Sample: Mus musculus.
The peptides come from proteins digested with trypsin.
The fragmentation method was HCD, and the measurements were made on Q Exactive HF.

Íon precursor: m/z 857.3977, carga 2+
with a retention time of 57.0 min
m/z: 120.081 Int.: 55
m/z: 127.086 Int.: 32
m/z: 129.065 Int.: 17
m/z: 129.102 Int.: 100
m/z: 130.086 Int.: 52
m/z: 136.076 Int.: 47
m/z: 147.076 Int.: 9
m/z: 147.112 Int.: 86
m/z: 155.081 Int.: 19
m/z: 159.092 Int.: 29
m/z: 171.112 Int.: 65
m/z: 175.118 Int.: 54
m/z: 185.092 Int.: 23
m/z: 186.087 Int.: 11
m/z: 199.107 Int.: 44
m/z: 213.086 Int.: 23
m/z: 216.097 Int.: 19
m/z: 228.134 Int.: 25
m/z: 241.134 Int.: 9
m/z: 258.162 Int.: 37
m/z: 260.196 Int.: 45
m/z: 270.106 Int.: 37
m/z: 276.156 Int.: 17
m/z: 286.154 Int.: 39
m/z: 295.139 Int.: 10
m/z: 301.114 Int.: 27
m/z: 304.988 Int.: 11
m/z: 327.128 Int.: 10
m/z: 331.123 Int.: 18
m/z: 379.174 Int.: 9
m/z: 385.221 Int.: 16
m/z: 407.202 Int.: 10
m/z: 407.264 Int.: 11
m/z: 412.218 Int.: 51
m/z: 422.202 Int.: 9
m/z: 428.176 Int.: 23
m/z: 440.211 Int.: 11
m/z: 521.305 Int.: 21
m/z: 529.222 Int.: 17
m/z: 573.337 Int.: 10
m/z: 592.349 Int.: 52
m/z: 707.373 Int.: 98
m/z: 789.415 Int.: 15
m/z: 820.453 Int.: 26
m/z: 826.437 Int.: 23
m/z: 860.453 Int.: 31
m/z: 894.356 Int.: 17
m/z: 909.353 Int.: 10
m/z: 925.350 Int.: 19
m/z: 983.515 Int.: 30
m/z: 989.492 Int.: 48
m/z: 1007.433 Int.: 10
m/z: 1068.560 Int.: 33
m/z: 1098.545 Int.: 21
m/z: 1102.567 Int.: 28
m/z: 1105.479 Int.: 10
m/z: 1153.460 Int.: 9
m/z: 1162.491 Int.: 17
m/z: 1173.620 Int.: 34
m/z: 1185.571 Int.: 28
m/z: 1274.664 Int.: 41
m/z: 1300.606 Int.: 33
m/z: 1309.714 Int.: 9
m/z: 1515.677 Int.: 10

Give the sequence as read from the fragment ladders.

A precursor at m/z 857.3977 with charge 2+ means a neutral mass of 1712.781 Da.

Stepping through the y ions from the C-terminus, beginning from water plus a proton (19.018):
y1 147.112: +128.094 = K
y2 260.196: +113.084 = L/I
y3 407.264: +147.068 = F
y4 521.305: +114.041 = N
y5 592.349: +71.044 = A
y6 707.373: +115.024 = possibly D
y7 820.453: +113.080 = L/I
y8 983.515: +163.062 = Y
y9 1098.545: +115.030 = D
y10 1185.571: +87.026 = S
y11 1300.606: +115.035 = D
y13 1515.677: +215.071 = a gap (could be N + T, or Q + S, in either order)
MH+ exceeds the last y ion by 198.11, corresponding to a gap (could be P + T, in either order)

Beginning at a proton (1.007), read the b ions from the N-terminus:
b2 199.107: +198.100 = a gap (could be P + T, in either order)
b(n) 529.222: +330.115 = an open gap
b(n) 894.356: +365.134 = an open gap
b(n) 1007.433: +113.077 = L/I

The steps fix [198.100 Da][215.071 Da]DSDYL[115.024 Da]ANFLK, where a mass stands for residues that they leave open. L = Leu or Ile.

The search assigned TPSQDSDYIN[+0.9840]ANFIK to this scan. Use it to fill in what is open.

The gap of 198.100 is TP, calculated 198.100.
The gap of 215.071 is SQ, calculated 215.091.
The gap of 115.024 is N[+0.9840], calculated 115.027.
Its calculated mass is 1712.789 Da, and the precursor gives 1712.781.

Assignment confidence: 99%
Annotation: 120.081: immonium F | 129.102: y1-H2O | 130.086: y1-NH3 | 136.076: immonium Y | 147.112: y1 | 171.112: a2 | 185.092: internal-PS | 186.087: internal-AN | 199.107: b2 | 216.097: internal-SQ | 260.196: y2 | 301.114: internal-N[+0.9840]AN | 331.123: internal-SQD | 407.264: y3 | 428.176: internal-PSQD | 521.305: y4 | 529.222: b5 | 592.349: y5 | 707.373: y6 | 820.453: y7 | 894.356: b8 | 983.515: y8 | 1007.433: b9 | 1098.545: y9 | 1185.571: y10 | 1300.606: y11 | 1515.677: y13